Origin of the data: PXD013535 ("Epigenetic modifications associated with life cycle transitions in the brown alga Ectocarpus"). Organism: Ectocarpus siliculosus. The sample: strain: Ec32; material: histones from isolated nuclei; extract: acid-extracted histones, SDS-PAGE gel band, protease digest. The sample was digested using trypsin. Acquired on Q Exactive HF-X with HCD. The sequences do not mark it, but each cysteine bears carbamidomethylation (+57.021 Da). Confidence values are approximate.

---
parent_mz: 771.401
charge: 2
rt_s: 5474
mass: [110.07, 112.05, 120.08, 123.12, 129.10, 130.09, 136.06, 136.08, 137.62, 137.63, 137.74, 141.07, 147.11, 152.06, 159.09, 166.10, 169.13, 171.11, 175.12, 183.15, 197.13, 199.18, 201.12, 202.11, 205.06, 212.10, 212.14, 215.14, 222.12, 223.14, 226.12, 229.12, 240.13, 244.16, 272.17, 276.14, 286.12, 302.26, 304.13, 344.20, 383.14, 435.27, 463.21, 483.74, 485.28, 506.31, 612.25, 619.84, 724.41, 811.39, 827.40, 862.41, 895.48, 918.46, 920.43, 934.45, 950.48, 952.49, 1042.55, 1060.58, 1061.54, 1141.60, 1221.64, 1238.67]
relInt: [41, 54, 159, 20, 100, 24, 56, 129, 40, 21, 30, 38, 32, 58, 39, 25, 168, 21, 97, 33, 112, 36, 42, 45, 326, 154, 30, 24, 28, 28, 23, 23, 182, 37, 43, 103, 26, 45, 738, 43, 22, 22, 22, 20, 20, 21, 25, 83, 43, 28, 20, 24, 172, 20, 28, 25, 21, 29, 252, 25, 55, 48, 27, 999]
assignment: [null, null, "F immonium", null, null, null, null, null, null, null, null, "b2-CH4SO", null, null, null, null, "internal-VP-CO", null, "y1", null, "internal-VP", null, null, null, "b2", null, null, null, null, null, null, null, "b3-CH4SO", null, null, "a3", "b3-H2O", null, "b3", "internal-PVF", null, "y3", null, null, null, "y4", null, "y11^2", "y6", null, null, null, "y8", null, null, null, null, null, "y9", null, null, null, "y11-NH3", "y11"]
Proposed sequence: M(ox)GVPVFGNFAAFIR [very strong]
Modifications: oxidation on M1; Molecular formula: C73H108N18O17S; Source protein: Obtusifoliol 14alpha-Demethylase (CYP51C1, D8LQM6); Organism: Ectocarpus siliculosus